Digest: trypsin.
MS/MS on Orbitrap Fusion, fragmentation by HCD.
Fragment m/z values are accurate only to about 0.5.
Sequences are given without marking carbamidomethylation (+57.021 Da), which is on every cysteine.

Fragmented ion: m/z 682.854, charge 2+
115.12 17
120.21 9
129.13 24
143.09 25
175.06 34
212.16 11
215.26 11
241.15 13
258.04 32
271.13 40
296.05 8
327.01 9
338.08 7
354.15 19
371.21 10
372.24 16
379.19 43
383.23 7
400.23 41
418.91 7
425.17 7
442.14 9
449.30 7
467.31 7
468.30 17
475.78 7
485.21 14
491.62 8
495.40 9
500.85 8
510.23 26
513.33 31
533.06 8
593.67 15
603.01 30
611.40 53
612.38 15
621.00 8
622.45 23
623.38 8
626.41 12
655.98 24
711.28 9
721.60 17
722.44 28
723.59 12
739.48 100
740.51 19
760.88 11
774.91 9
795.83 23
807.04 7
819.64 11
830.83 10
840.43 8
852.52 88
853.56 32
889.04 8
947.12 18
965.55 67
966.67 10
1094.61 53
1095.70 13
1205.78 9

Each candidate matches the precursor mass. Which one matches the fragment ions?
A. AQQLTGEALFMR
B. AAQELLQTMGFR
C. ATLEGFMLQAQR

B (AAQELLQTMGFR). Matched fragment ions of the b and y series: 2 for A, 13 for B and 2 for C.

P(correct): 99%
Ion assignments: y1 at 175.06, y3 at 379.19, y4 at 510.23, y5 at 611.40, y6 at 739.48, y7 at 852.52, y8 at 965.55, y9 at 1094.61, b2 at 143.09, b3 at 271.13, b4 at 400.23, b5 at 513.33, b6 at 626.41, y10-H2O^2+ at 603.01, b4-NH3 at 383.23, b5-H2O at 495.40, a2 at 115.12, a4 at 372.24, a5 at 485.21, immonium F at 120.21, y5 isotope at 612.38, y6 isotope at 740.51, y7 isotope at 853.56, y8 isotope at 966.67, y9 isotope at 1095.70